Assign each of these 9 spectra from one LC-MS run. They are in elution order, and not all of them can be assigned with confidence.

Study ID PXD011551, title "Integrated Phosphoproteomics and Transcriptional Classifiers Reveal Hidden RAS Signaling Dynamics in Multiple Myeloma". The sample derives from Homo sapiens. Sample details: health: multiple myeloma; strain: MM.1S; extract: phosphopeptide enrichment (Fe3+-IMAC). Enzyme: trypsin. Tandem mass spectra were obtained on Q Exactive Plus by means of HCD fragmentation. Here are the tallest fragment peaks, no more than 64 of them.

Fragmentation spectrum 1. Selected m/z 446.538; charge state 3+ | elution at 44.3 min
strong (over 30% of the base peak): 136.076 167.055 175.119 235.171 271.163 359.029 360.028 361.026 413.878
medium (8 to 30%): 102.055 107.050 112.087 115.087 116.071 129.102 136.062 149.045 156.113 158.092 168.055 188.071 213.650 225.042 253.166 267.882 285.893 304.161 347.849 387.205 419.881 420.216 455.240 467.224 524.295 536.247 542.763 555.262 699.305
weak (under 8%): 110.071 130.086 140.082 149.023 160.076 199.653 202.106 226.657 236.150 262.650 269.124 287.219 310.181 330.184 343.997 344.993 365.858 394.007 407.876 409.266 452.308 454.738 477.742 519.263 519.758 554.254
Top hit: LRRDYS(ph)YER
Est. probability: 98%
Molecular formula: C54H85N18O20P | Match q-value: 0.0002 | Observed mass: 1336.592 Da | Order not shown by the fragments: L1-R3, Y5-S6
Annotated peaks:
ion	m/z
Imm-E	102.055
Imm-R-NH3	112.087
Imm-Y	136.076
y1-NH3+	158.092
y1+	175.119
b3++	213.650
b2-NH3+	253.166
b4-NH3++	262.650
b4++	271.163
y2+	304.161
b6-H3PO4++	387.205
b3-NH3+	409.266
prec-H3PO4+++	413.878
y3+	467.224
b4-NH3+	524.295
y4-H3PO4+	536.247
y5-H3PO4+	699.305

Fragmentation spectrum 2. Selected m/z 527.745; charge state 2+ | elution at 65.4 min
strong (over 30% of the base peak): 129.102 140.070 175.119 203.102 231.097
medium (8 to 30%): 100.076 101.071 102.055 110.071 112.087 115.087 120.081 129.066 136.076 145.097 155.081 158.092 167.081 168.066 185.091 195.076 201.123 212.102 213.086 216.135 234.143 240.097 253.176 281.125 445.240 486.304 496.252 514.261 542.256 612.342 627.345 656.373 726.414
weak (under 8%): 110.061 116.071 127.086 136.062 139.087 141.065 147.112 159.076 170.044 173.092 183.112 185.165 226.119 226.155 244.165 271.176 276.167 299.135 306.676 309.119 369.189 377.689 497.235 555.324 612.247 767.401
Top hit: TEVLS(ph)PNSK
Est. probability: 99%
Molecular formula: C41H72N11O19P | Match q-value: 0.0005 | Observed mass: 1053.475 Da | Order not shown by the fragments: T1-E2, V3-S5, P6-N7
Annotated peaks:
ion	m/z
Imm-E	102.055
y1-H2O+	129.102
y1+	147.112
a2+	203.102
b2-H2O+	213.086
y2-H2O+	216.135
b2+	231.097
y2+	234.143
int. PNS-H2O	281.125
int. PNS	299.135
y4+	445.240
y5-H3PO4+	514.261
y6-H3PO4+	627.345
y7-H3PO4+	726.414

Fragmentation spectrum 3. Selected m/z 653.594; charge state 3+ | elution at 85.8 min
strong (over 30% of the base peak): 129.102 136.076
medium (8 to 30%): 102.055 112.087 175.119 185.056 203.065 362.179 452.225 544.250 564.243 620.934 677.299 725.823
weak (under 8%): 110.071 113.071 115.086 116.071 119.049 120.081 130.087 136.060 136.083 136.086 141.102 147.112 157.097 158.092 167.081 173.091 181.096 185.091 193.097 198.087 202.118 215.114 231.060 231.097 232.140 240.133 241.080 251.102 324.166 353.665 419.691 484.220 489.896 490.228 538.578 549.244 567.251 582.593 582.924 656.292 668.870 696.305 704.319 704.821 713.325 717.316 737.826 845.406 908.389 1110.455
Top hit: DDYPSRGYS(ph)DRDGYGR
Est. probability: 60%
Other contenders: DDYPS(ph)RGYSDRDGYGR [20%]; DDY(ph)PSRGYSDRDGYGR [10%]
Observed mass: 1957.760 Da
Annotated peaks (best match):
ion	m/z
Imm-R-NH3	112.087
Imm-Y	136.076
int. PS-CO	157.097
y1-NH3+	158.092
int. PS-H2O	167.081
y1+	175.119
int. PS	185.091
a2+	203.065
y2-NH3+	215.114
b2+	231.060
y2+	232.140
y6-NH3++	353.665
y6++	362.179
y7++	419.691
y4+	452.225
y5-H2O+	549.244
y10-H3PO4++	564.243
y5+	567.251
prec-H3PO4+++	620.934

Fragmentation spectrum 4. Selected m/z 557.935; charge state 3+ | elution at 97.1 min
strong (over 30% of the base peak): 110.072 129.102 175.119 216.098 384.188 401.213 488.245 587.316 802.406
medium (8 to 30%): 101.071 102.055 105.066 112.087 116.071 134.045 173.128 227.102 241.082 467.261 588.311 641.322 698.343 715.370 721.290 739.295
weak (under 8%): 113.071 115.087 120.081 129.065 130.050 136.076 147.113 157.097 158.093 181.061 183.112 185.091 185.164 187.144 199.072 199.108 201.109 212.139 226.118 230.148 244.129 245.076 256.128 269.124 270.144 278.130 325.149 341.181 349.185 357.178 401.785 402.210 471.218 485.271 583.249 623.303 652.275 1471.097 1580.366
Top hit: KTS(ph)SVSSISQVSPER
Est. probability: 60%
Other contenders: KTSS(ph)VSSISQVSPER [35%]
Observed mass: 1670.783 Da
Annotated peaks (best match):
ion	m/z
Imm-Q	101.071
Imm-E	102.055
Imm-R-NH3	112.087
int. SP-CO	157.097
y1-NH3+	158.093
y1+	175.119
int. SP	185.091
int. PE-CO	199.108
y3++	201.109
b2-H2O+	212.139
int. SQ	216.098
int. PE	227.102
b2+	230.148
y6-H2O++	349.185
y3-NH3+	384.188
y3+	401.213
y4-NH3+	471.218
b5-H3PO4+	485.271
y4+	488.245
b5+	583.249
y5+	587.316
b6-H2O+	652.275
y6-NH3+	698.343
y6+	715.370
b7-H2O+	739.295
y7+	802.406

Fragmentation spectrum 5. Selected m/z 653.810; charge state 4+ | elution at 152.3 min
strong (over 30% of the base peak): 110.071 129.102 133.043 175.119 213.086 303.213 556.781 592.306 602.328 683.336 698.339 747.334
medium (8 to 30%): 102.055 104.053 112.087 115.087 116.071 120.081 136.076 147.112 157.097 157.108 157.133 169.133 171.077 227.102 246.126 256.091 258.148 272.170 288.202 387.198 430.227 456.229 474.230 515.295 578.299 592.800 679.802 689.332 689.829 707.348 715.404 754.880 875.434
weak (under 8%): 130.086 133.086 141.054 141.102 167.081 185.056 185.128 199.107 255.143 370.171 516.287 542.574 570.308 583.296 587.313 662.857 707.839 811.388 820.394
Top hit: REAFAQRPSS(ph)APDLMC(cam)LSPDRK
Est. probability: 55%
Other contenders: REAFAQRPS(ph)SAPDLMC(cam)LSPDRK [40%]
Observed mass: 2611.211 Da
Annotated peaks (best match):
ion	m/z
Imm-E	102.055
Imm-M	104.053
Imm-R-NH3	112.087
Imm-F	120.081
y1-H2O+	129.102
y1-NH3+	130.086
Imm-C(cam)	133.043
y1+	147.112
int. PD	213.086
y4++	258.148
y2+	303.213
b7++	430.227
y4+	515.295
b10-H3PO4++	556.781
b11-H3PO4++	592.306
y5+	602.328
b12++	689.829
b13-H3PO4++	698.339
y6+	715.404
b13++	747.334
b14-H3PO4++	754.880
b15-H3PO4++	820.394
y7+	875.434

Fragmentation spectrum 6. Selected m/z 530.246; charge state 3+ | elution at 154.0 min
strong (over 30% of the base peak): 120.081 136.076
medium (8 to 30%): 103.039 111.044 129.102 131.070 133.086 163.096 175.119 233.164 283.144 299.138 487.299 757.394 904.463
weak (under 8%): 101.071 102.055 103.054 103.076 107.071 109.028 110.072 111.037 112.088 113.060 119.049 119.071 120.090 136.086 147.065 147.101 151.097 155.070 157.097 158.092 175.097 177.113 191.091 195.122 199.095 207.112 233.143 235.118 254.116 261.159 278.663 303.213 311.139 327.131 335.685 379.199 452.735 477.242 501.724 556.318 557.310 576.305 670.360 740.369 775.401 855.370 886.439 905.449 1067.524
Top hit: IFYYFSNS(ph)PSKR
Est. probability: 99%
Molecular formula: C72H102N17O22P | Observed mass: 1587.716 Da | Order not shown by the fragments: I1-F2, S6-S8, P9-S10
Annotated peaks:
ion	m/z
Imm-R-NH3	112.088
Imm-F	120.081
Imm-Y	136.076
y1-NH3+	158.092
y1+	175.119
a2+	233.164
b2+	261.159
y5-H3PO4++	278.663
int. FY-CO	283.144
int. YY-CO	299.138
y2+	303.213
int. FY	311.139
int. YY	327.131
y6-H3PO4++	335.685
y7-H3PO4++	379.199
y8-H3PO4++	452.735
y4+	487.299
y8++	501.724
y5-H3PO4+	556.318
y6-H3PO4+	670.360
y7-H3PO4+	757.394
y7+	855.370
y8-H3PO4+	904.463
y9-H3PO4+	1067.524

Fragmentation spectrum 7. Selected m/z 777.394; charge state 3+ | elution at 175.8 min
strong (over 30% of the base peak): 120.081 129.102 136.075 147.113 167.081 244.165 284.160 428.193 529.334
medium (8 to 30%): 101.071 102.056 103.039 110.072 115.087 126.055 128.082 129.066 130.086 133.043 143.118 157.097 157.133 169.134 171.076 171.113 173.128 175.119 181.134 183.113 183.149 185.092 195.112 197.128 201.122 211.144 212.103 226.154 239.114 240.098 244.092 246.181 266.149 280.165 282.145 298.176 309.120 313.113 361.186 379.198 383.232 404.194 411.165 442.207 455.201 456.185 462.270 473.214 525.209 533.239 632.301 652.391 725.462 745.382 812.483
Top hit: QQSFC(cam)AKPPPS(ph)PLSPVPSVVK
Est. probability: 65%
Other contenders: QQS(ph)FC(cam)AKPPPSPLSPVPSVVK [25%]
Observed mass: 2329.160 Da
Annotated peaks (best match):
ion	m/z
a1+	101.071
Imm-F	120.081
y1-H2O+	129.102
y1-NH3+	130.086
Imm-C(cam)	133.043
y1+	147.113
y3++	173.128
b2-H2O+	239.114
b2-NH3+	240.098
y2+	246.181
int. SPV-H2O	266.149
int. PLS-H2O	280.165
int. SPV	284.160
int. PLS	298.176
b4-H2O+	473.214
y5+	529.334
y7+	725.462
y8+	812.483

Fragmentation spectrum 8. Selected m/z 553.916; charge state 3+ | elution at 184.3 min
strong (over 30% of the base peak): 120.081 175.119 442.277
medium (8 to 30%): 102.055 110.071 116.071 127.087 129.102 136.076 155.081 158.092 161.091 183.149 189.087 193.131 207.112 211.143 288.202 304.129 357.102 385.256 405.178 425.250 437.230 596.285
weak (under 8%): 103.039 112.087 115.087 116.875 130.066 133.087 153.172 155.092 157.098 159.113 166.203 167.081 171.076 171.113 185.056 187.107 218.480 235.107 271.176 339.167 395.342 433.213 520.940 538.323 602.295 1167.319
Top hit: TSFSVGS(ph)DDELGPIR
Est. probability: 45%
Other contenders: TSFS(ph)VGSDDELGPIR [40%]
Observed mass: 1658.726 Da
Annotated peaks (best match):
ion	m/z
Imm-E	102.055
Imm-R-NH3	112.087
Imm-F	120.081
int. GP-CO	127.087
int. VG-CO	129.102
int. GP	155.081
int. VG	157.098
y1-NH3+	158.092
int. SV-CO	159.113
a2+	161.091
b2-H2O+	171.076
int. LG	171.113
y1+	175.119
int. PI-CO	183.149
int. SV	187.107
b2+	189.087
y3++	193.131
int. SF-CO	207.112
int. PI	211.143
int. SF	235.107
y2-NH3+	271.176
y2+	288.202
y3+	385.256
b4-H2O+	405.178
y4-NH3+	425.250
y4+	442.277

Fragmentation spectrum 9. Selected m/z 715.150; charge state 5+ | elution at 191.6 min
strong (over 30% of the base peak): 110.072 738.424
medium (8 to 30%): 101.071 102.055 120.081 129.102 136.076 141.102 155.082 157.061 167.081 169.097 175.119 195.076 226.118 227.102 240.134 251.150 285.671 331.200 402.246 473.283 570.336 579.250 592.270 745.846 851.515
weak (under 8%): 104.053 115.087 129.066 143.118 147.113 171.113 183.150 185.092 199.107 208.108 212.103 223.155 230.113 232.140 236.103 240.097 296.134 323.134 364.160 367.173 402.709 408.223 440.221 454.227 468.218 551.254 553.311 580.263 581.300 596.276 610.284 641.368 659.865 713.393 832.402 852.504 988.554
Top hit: SS(ph)PQLDPLRKS(ph)PTMEQAVQTASAHLPAPAAVGR
Est. probability: 40%
Other contenders: S(ph)SPQLDPLRKS(ph)PTMEQAVQTASAHLPAPAAVGR [25%]; SS(ph)PQLDPLRKSPT(ph)MEQAVQTASAHLPAPAAVGR [5%]
Observed mass: 3570.714 Da
Annotated peaks (best match):
ion	m/z
Imm-Q	101.071
Imm-E	102.055
Imm-M	104.053
Imm-H	110.072
int. PA-CO	141.102
int. AV-CO	143.118
b2-H3PO4+	157.061
int. PA	169.097
int. AV	171.113
y1+	175.119
int. PT	199.107
int. QT-H2O	212.103
int. HL-CO	223.155
int. PQ	226.118
int. QT	230.113
y2+	232.140
int. APA	240.134
int. HL	251.150
y6++	285.671
int. SAH	296.134
int. ASAH	367.173
y4+	402.246
int. PAPAA	408.223
int. PQLD	454.227
y5+	473.283
y6-NH3+	553.311
y6+	570.336
b6-H3PO4+	610.284
y7+	641.368
y14++	659.865
y8+	738.424
y9+	851.515